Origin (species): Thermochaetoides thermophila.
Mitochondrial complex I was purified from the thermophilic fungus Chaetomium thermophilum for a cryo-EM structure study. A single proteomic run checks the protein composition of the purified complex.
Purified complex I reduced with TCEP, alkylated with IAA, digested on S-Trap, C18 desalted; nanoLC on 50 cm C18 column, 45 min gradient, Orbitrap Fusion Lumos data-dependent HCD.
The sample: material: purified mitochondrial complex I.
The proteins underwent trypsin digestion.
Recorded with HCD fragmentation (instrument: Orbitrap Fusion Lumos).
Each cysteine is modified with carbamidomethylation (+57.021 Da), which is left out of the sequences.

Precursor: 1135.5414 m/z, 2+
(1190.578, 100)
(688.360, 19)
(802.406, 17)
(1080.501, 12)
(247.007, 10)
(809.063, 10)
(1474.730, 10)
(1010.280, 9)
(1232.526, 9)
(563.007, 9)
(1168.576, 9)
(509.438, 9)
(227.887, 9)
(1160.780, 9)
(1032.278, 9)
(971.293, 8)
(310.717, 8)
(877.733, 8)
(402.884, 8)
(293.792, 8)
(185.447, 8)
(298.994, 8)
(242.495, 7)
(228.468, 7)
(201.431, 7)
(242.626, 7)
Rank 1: LDFSAFDGNLPQYNPSESLR, 60%
Observed mass: 2269.068 Da
What each peak is: y6 (688.360), y7 (802.406), b10 (1080.501), y10 (1190.578), y13 (1474.730)